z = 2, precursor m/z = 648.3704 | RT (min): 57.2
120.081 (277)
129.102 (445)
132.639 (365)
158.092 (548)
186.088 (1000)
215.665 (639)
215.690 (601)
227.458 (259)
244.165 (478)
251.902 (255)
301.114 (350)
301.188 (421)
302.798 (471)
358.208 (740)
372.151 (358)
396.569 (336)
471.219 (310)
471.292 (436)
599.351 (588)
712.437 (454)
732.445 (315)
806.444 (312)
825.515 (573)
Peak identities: [(244.17, "y2 +PK"), (301.19, "y3 +G"), (358.21, "y4 +G"), (471.29, "y5 +I"), (599.35, "y7 +GA"), (712.44, "y8 +L"), (825.52, "y9 +L"), (186.09, "b2 +NA"), (301.11, "b3 +D"), (372.15, "b4 +A"), (471.22, "b5 +V"), (129.10, "y1-18"), (158.09, "a2")]
Assignment: NADAVLLGAIGGPK
Confidence in the match: 0.99
Mods: none
Monoisotopic mass: 1294.7245 Da
Mass error: +1.3 ppm
Bonds covered: 10 of 13
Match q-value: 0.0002
Order taken from the database: N1-A2, G8-A9, P13-K14

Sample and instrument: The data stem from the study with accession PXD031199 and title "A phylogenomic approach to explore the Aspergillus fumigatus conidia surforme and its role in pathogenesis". Conditions of this sample: material: conidial surface peptides (trypsin shaving); medium: potato dextrose agar. Peptides were produced with trypsin as the protease. The data come from Q Exactive HF.